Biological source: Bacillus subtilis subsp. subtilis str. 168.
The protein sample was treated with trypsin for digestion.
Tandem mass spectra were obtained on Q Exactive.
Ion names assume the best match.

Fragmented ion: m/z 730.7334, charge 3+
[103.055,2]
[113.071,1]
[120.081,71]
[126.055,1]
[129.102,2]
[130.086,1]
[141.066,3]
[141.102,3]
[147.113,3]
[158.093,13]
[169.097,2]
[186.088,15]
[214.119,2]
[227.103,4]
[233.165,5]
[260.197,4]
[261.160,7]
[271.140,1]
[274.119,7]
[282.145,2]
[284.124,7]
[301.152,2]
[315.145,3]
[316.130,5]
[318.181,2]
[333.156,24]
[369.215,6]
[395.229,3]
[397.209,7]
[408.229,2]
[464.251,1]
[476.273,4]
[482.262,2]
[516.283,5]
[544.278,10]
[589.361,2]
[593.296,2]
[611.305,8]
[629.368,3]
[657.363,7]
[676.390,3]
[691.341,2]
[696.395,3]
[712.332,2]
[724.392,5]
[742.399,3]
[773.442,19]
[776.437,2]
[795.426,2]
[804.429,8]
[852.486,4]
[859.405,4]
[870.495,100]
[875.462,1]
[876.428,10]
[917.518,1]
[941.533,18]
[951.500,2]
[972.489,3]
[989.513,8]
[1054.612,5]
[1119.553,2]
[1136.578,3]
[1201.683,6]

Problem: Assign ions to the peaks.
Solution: 147.113 = y1, 260.197 = y2, 476.273 = y4, 589.361 = y5, 676.390 = y6, 773.442 = y7, 870.495 = y8, 941.533 = y9, 1054.612 = y10, 1201.683 = y11, 186.088 = b2, 333.156 = b3, 876.428 = b8, 989.513 = b9, 1136.578 = b10, 129.102 = y1-H2O, 130.086 = y1-NH3, 852.486 = y8-H2O, 315.145 = b3-H2O, 316.130 = b3-NH3, 712.332 = b7-NH3, 859.405 = b8-NH3, 972.489 = b9-NH3, 1119.553 = b10-NH3, 158.093 = a2, 141.102 = int. AP-CO, 169.097 = int. AP, 227.103 = int. PE, 233.165 = int. LF-CO, 261.160 = int. LF, 282.145 = int. PPS, 284.124 = int. PEG, 318.181 = int. GLF, 395.229 = int. PPSL, 397.209 = int. PEGL, 408.229 = int. FIF, 482.262 = int. PPSLS, 544.278 = int. PEGLF, 611.305 = int. PPSLSE, 657.363 = int. PEGLFI, 120.081 = Imm-F

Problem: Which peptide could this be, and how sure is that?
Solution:
1. NAFPEGLFIFLAPPSLSELK, 0.99

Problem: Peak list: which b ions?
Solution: b2, b3, b8, b9 and b10.

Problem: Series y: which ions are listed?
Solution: y1, y2, y4, y5, y6, y7, y8, y9, y10 and y11.